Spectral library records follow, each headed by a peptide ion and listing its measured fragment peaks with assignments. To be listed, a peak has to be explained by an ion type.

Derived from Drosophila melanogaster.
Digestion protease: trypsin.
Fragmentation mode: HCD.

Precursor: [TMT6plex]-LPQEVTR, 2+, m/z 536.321
(101.071, 2) [Imm-Q] (102.055, 3) [Imm-E] (112.087, 4) [Imm-R-NH3] (158.092, 14) [y1-NH3+] (175.119, 37) [y1+] (230.170, 100) [whole tag] (259.140, 12) [y2-NH3+] (276.167, 4) [y2+]
(315.259, 25) [a1+] (343.254, 33) [b1+] (355.161, 45) [internal PQE] (357.177, 3) [internal QEV] (375.235, 11) [y3+] (440.307, 2) [b2+] (454.230, 14) [internal PQEV] (504.278, 3) [y4+]
(540.371, 4) [a3+] (568.366, 14) [b3+] (615.311, 3) [y5-NH3+] (632.337, 4) [y5+] (669.413, 7) [a4+] (697.409, 16) [b4+] (712.363, 7) [y6-NH3+] (729.389, 27) [y6+]
(796.478, 3) [b5+]
P(correct): 99%

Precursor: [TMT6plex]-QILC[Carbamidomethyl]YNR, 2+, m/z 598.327
(112.087, 21) [Imm-R-NH3] (133.043, 30) [Imm-C(cam)] (136.076, 64) [Imm-Y] (158.093, 22) [y1-NH3+] (175.119, 52) [y1+] (230.170, 100) [whole tag] (272.136, 16) [y2-NH3+] (274.122, 16) [internal LC[Carbamidomethyl]]
(296.106, 14) [internal C[Carbamidomethyl]Y-CO] (324.102, 8) [internal C[Carbamidomethyl]Y] (330.234, 22) [a1+] (358.229, 51) [b1+] (387.207, 5) [internal ILC[Carbamidomethyl]] (435.199, 9) [y3-NH3+] (443.320, 6) [a2+] (452.226, 7) [y3+]
(471.314, 51) [b2+] (584.398, 42) [b3+] (595.231, 9) [y4-NH3+] (612.257, 11) [y4+] (716.436, 13) [a4+] (725.340, 11) [y5+] (744.430, 27) [b4+] (821.400, 6) [y6-NH3+]
(838.421, 20) [y6+]
P(correct): 99%

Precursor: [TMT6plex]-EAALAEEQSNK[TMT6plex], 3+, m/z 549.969
(101.071, 7) [Imm-Q] (102.055, 23) [Imm-E] (157.134, 2) [internal AL-CO] (173.092, 5) [internal AE-CO] (185.129, 2) [internal AL] (201.087, 10) [internal AE] (230.170, 61) [whole tag] (231.098, 2) [internal EE-CO]
(241.082, 9) [internal EE-H2O] (259.093, 4) [internal EE] (331.218, 9) [a1+] (359.212, 18) [b1+] (376.276, 27) [y1+] (402.254, 7) [a2+] (430.250, 37) [b2+] (473.292, 22) [a3+]
(490.319, 20) [y2+] (501.287, 100) [b3+] (559.340, 2) [y3-H2O+] (560.324, 2) [y3-NH3+] (577.351, 29) [y3+] (586.377, 14) [a4+] (614.371, 68) [b4+] (657.414, 2) [a5+]
(685.409, 41) [b5+] (688.382, 8) [y4-NH3+] (705.410, 6) [y4+] (786.454, 3) [a6+] (814.452, 11) [b6+] (943.494, 3) [b7+]
P(correct): 99%

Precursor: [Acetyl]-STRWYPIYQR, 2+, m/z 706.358
(112.087, 19) [Imm-R-NH3] (136.076, 100) [Imm-Y] (158.093, 22) [y1-NH3+] (159.092, 43) [Imm-W] (175.119, 83) [y1+] (183.150, 19) [internal PI-CO] (211.145, 13) [internal PI] (213.088, 13) [b2-H2O+]
(286.151, 16) [y2-NH3+] (292.130, 13) [internal YQ] (303.178, 10) [y2+] (374.208, 7) [internal YPI] (387.200, 24) [b3+] (449.216, 12) [y3-NH3+] (466.241, 11) [y3+] (556.253, 11) [b4-NH3+]
(573.280, 15) [b4+] (579.328, 6) [y4+] (659.353, 12) [y5-NH3+] (676.379, 64) [y5+] (708.349, 18) [a5+] (736.343, 40) [b5+] (822.416, 6) [y6-NH3+] (839.443, 33) [y6+]
(918.485, 46) [a7+] (946.479, 19) [b7+] (1025.523, 33) [y7+] (1081.548, 22) [a8+] (1109.546, 7) [b8+]
P(correct): 99%